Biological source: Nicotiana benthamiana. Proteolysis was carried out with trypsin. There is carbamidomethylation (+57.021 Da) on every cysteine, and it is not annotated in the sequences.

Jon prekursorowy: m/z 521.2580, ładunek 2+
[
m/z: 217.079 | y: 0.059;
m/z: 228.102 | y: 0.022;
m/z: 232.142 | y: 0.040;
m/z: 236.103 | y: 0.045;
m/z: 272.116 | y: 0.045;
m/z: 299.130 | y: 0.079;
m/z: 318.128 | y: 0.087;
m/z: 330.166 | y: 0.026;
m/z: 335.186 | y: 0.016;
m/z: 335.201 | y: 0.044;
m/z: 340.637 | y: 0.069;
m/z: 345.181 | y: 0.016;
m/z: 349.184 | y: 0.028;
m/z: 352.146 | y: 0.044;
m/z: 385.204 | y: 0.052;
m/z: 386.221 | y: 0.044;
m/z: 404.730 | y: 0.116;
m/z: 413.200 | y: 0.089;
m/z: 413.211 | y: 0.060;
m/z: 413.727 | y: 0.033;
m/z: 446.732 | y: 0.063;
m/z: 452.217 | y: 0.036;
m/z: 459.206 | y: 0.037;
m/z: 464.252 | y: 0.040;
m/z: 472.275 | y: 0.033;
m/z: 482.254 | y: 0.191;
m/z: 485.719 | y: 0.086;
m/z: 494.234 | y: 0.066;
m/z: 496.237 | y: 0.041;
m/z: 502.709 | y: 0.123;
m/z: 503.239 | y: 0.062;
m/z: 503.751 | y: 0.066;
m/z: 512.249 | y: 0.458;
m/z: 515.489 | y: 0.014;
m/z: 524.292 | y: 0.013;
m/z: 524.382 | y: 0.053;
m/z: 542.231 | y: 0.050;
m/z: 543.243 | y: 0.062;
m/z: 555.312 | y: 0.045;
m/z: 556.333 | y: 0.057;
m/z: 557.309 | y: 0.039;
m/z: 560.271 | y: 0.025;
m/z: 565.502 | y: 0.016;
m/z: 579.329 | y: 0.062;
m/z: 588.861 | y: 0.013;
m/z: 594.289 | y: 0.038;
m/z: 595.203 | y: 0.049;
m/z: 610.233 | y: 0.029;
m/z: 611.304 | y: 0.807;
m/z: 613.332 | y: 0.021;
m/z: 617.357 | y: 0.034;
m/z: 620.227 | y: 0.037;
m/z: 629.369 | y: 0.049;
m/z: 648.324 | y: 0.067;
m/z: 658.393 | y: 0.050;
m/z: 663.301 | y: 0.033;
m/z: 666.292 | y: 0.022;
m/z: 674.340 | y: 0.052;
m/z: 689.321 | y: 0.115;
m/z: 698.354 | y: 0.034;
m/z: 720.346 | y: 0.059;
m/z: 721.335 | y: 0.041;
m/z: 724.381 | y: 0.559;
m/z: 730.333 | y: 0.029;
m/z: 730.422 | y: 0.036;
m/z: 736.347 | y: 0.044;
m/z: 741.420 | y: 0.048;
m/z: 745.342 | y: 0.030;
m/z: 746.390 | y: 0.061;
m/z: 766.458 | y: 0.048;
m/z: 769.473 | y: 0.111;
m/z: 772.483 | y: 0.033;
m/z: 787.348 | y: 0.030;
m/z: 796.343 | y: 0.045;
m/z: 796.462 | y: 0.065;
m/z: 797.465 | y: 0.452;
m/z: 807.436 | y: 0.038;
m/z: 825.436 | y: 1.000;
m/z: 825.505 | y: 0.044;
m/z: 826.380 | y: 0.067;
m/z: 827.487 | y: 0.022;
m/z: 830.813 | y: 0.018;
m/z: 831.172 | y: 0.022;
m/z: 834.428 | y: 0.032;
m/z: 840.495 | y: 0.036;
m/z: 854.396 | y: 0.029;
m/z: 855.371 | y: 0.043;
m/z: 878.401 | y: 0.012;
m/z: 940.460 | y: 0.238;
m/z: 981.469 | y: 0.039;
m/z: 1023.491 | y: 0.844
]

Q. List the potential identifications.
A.
1. TDTIEFSTK (very high)

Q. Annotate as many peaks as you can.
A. b2 = 217.079 | b3 = 318.128 | int DTI = 330.166 | y3 = 335.186 | b4-H2O = 413.200 | y7²⁺ = 413.211 | int DTIE = 459.206 | y4-H2O = 464.252 | y4 = 482.254 | precursor-H2O²⁺ = 512.249 | b5-H2O = 542.231 | y5 = 611.304 | b6-H2O = 689.321 | y6 = 724.381 | y7-H2O = 807.436 | y7 = 825.436 | y8 = 940.460